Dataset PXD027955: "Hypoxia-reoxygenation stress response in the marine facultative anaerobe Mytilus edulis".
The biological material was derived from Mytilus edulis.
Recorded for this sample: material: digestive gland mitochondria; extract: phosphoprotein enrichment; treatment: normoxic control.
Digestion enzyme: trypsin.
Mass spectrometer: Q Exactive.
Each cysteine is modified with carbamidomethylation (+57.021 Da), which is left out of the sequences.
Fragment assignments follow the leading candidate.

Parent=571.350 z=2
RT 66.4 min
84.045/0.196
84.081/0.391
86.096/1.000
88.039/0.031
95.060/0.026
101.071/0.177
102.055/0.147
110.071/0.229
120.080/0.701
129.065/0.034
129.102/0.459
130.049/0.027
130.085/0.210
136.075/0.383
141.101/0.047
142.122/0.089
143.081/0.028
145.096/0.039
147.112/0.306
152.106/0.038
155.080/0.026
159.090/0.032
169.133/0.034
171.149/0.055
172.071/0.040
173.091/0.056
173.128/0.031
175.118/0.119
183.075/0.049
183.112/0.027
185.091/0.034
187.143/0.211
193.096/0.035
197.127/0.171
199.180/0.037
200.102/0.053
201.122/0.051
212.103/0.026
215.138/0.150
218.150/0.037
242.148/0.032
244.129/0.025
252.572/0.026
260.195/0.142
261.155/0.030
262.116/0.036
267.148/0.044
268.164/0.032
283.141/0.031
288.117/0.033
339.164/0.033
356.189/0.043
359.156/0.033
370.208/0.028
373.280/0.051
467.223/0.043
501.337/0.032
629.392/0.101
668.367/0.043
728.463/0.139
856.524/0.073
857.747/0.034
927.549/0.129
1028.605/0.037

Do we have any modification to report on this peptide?
Nope.

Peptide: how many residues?
The peptide is 10 residues long.

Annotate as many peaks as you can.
{"86.096": "Imm-L/I", "129.102": "y1-H2O", "84.081": "Imm-K-NH3", "147.112": "y1", "187.143": "a2", "130.085": "y1-NH3", "84.045": "Imm-Q-NH3", "101.071": "Imm-Q", "197.127": "b2-H2O", "215.138": "b2", "260.195": "y2", "728.463": "y6", "629.392": "y5", "856.524": "y7", "373.280": "y3", "356.189": "internal QVQ", "1028.605": "y9", "268.164": "b3-H2O", "501.337": "y4", "370.208": "internal QQL"}

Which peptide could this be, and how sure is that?
LTAQVQQLIK
ID confidence: near certain, 99%

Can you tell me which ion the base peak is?
That's Imm-L/I at m/z 86.096, in other words the immonium ion of leucine or isoleucine.

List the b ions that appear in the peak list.
b2.

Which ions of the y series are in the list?
y1, y2, y3, y4, y5, y6, y7 and y9.